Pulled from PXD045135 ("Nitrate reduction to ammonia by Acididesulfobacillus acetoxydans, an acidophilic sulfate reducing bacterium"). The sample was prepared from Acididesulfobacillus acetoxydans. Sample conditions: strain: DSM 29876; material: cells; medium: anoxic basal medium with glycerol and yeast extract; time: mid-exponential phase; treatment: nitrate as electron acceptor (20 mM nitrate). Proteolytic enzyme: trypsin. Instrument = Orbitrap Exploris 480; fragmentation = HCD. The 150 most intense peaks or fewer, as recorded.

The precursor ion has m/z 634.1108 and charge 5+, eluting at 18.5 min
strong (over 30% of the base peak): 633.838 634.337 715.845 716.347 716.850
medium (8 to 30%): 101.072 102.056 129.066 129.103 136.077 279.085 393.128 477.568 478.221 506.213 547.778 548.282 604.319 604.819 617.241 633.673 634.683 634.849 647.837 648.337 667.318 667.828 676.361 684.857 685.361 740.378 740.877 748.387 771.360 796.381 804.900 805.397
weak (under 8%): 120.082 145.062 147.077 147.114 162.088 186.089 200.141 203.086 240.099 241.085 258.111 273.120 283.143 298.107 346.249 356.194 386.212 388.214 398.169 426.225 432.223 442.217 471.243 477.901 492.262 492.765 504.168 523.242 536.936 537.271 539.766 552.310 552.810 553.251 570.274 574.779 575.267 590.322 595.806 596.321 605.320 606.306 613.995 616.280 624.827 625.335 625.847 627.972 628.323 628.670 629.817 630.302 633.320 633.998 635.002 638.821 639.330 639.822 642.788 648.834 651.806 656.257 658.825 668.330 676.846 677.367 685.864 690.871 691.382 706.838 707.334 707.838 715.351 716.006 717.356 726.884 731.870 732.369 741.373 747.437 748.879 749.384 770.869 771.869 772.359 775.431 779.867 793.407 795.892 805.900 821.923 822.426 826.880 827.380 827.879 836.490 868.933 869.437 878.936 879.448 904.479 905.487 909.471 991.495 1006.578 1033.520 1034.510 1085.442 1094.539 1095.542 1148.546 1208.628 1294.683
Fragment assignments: y1 +K (147.114); y3 +KA (346.249); y6 +SQD (676.361); y7 +V (775.431); y7^2+ (388.214); y8 +E (904.479); y9 +E (1033.520); y10 +D (1148.546); y10^2+ (574.779); y12^2+ +GQ (667.318); y13^2+ +P (715.845); y13^3+ (477.568); y14^2+ +Q (779.867); b6 (796.381); b7 +L (909.471); b9 +GQ (1094.539); b9^2+ (547.778); b10^2+ +L (604.319); b11 +S (1294.683); b11^2+ (647.837); b11^3+ (432.223); b13^2+ +GQ (740.378); b14^2+ +E (804.900); b14^3+ (536.936); b15^2+ +Q (868.933); y1-H2O (129.103); y2-H2O (200.141); y11-NH3^2+ (630.302); y13-H2O^2+ (706.838); y13-NH3^2+ (707.334); y14-H2O^2+ (770.869); y14-NH3^2+ (771.360); b2-H2O (203.086); b5-NH3 (616.280); b10-NH3^2+ (595.806); b11-H2O^2+ (638.821); b13-NH3^2+ (731.870); b14-H2O^2+ (795.892); int(SG) (145.062); int(GQ) (186.089); int(QE-H2O) (240.099); int(QE) (258.111); int(SGQ) (273.120); int(QPG) (283.143); int(PGQD) (398.169); int(PGQDEE) (656.257); imm(Q) (101.072); imm(E) (102.056); imm(F) (120.082); imm(Y) (136.077); y13^3+ isotope (477.901); b14^3+ isotope (537.271); b9^2+ isotope (548.282); b10^2+ isotope (604.819); b10^2+ 2nd isotope (605.320); b11^2+ isotope (648.337); b11^2+ 2nd isotope (648.834); y6 isotope (677.367); y13-NH3^2+ isotope (707.838); y13^2+ isotope (716.347); y13^2+ 2nd isotope (716.850); y13^2+ 3rd isotope (717.356); b13-NH3^2+ isotope (732.369); b13^2+ isotope (740.877); b13^2+ 2nd isotope (741.373); y14-NH3^2+ isotope (771.869); b14^2+ isotope (805.397); b14^2+ 2nd isotope (805.900); b15^2+ isotope (869.437); y8 isotope (905.487); b9 isotope (1095.542)
Top candidate: YGKFHYLGQLSGQEQPGQDEEVSQDKAK
Estimated probability: 99%
Other candidates: none
PTMs: none
Theoretical neutral mass: 3165.5003 Da
Mass error: +5.5 ppm
Share of listed intensity explained: 59%
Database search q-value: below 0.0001
Protein match: Uncharacterized protein (DEACI_1926, A0A8S0WFQ9)
Position in protein: 68-95